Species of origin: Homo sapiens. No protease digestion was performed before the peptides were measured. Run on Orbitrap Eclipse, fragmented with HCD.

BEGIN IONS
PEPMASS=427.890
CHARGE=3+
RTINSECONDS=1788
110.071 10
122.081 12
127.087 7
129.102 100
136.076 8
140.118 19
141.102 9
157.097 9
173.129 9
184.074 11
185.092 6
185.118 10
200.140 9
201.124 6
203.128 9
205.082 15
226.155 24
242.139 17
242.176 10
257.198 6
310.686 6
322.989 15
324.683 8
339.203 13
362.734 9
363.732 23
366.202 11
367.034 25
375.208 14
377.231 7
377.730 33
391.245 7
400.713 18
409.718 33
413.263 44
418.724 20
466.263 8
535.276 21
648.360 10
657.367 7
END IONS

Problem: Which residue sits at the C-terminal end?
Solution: A, that is, alanine.

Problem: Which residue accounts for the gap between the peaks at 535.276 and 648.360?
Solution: The peaks are 113.084 apart, matching leucine or isoleucine (L/I) with residue mass 113.084.

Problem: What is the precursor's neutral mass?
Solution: The value is 1280.648 Da, the product of (m/z − 1.00728) and 3.

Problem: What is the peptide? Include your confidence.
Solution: SPRGHLTSLQDA, probability 0.99

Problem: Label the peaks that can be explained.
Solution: y2 = 205.08 | b2 = 185.09 | b5 = 535.28 | b6 = 648.36 | b6(2+) = 324.68 | b7(2+) = 375.21 | b8(2+) = 418.72 | b7-H2O(2+) = 366.20 | b8-H2O(2+) = 409.72 | b9-H2O(2+) = 466.26 | a2 = 157.10 | immonium H = 110.07

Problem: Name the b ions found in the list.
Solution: b2, b5, b6, b7 and b8.